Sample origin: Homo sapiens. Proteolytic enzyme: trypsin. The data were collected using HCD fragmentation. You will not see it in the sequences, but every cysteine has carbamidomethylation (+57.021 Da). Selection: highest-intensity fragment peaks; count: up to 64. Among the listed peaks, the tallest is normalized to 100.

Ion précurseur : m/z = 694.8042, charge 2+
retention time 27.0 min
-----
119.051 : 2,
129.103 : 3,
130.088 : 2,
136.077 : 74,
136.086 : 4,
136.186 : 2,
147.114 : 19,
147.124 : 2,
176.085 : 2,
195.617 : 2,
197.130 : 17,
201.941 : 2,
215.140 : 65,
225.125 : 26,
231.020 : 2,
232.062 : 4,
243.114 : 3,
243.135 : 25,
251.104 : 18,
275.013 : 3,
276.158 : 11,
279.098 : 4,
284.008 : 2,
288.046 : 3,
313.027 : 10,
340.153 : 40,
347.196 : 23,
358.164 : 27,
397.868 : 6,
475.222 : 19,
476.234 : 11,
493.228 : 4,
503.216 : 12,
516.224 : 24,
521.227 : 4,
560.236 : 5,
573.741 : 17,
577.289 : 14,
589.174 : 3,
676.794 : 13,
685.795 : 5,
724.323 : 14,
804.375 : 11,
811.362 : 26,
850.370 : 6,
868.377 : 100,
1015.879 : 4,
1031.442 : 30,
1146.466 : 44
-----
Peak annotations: y1-H2O (129.10), y1-NH3 (130.09), imm Y (136.08), y1 (147.11), a2 (215.14), b2-H2O (225.13), b2 (243.14), DY-CO internal (251.10), y2 (276.16), DY internal (279.10), b3-H2O (340.15), y3 (347.20), b3 (358.16), y4 (476.23), b4-H2O (503.22), y9++ (516.22), b4 (521.23), b5-H2O (560.24), y10++ (573.74), y5 (577.29), prec-H2O++ (685.80), y6 (724.32), y8-CH4SO (804.38), y7 (811.36), y8-H2O (850.37), y8 (868.38), y9 (1031.44), y10 (1146.47)
Rank 1: ELDYGSM(+15.99)TEAEK (confidence 99%)
Mods: oxidation on M7
Precursor mass error: +9.0 ppm
Backbone bonds with an ion: 10 of 11
Source protein: Serine/threonine-protein kinase Nek2 (NEK2, P51955)
Taxon: Homo sapiens
Observed mass: 1387.594 Da
Stretches of unproven order: E1-L2